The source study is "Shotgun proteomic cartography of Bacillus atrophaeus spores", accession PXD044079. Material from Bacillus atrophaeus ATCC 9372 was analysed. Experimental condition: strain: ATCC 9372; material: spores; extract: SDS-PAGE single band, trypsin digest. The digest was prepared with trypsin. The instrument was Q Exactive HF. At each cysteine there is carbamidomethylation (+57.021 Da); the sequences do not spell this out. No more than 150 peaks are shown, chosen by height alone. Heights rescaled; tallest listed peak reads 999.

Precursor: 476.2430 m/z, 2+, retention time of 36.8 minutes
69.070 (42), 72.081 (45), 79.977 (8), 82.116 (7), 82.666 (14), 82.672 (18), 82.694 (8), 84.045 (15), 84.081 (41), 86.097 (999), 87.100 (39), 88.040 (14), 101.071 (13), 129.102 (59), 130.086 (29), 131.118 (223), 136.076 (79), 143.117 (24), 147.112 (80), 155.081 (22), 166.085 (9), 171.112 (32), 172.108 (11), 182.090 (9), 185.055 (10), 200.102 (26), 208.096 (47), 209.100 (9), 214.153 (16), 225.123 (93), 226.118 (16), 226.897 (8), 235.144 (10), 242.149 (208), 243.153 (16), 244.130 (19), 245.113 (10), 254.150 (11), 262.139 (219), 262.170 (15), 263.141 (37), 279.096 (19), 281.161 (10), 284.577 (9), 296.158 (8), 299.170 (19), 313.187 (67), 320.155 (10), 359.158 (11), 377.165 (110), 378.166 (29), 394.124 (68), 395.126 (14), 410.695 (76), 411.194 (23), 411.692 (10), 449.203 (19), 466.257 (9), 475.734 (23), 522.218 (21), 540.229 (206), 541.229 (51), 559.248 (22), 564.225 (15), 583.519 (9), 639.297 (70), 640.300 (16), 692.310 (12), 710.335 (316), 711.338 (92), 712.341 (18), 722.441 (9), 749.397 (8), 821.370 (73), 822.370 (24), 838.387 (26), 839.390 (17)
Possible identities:
- IQAVYDDK	confident
Modifications: none
Elemental formula: C42H66N10O15
Calculated monoisotopic mass: 950.4709 Da
Precursor error: +0.6 ppm
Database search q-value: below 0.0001
Neutral mass: 950.471 Da
Residues the ladder does not order: none
Peak assignments:
y1 +K	147.112
y2 +D	262.139
y3 +D	377.165
y4 +Y	540.229
y5 +V	639.297
y5(2+)	320.155
y6 +A	710.335
y7 +Q	838.387
b2 +IQ	242.149
b3 +A	313.187
y1-H2O	129.102
y1-NH3	130.086
y2-H2O	244.130
y2-NH3	245.113
y3-H2O	359.158
y4-H2O	522.218
y7-NH3	821.370
y7-H2O(2+)	410.695
b2-NH3	225.123
b3-NH3	296.158
a2	214.153
int. AV-CO	143.117
int. AV	171.112
int. QA-CO	172.108
int. QA	200.102
int. YD	279.096
int. QAV	299.170
int. VYD	378.166
int. YDD	394.124
int. AVYD	449.203
Imm-V	72.081
Imm-Q-NH3	84.045
Imm-K-NH3	84.081
Imm-L/I	86.097
Imm-D	88.040
Imm-Q	101.071
Imm-Y	136.076
Imm-L/I+i	87.100
b2+i	243.153
y2+i	263.141
int. YDD+i	395.126
y7-H2O(2+)+i	411.194
y7-H2O(2+)+2i	411.692
y4+i	541.229
y5+i	640.300
y6+i	711.338
y6+2i	712.341
y7-NH3+i	822.370
y7+i	839.390